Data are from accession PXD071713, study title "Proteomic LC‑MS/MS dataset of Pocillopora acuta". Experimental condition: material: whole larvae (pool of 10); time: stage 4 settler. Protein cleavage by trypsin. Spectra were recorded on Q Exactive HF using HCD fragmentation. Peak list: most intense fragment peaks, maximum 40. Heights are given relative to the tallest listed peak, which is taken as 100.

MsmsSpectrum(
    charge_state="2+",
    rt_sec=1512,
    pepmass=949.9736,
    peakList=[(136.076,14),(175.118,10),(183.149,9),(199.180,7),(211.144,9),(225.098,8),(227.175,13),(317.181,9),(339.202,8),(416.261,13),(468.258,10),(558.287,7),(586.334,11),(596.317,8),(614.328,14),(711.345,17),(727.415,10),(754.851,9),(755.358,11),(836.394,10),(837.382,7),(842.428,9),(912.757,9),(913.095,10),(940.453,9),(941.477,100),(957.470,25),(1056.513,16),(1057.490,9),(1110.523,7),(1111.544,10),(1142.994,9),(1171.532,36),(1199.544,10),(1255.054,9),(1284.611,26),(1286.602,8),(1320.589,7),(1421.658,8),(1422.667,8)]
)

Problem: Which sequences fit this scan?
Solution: ILYSHLDDPANQDIER
Estimated confidence: probable

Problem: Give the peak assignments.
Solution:
* 136.076 = imm(Y)
* 175.118 = y1+
* 199.180 = a2+
* 227.175 = b2+
* 586.334 = a5+
* 596.317 = b5-H2O+
* 614.328 = b5+
* 727.415 = b6+
* 755.358 = y13++
* 842.428 = b7+
* 957.470 = b8+
* 1057.490 = y9+
* 1422.667 = y12+

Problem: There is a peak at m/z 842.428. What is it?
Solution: For m/z 842.428, the assignment is b7+: the first 7 residues (ILYSHLD), charge 1+.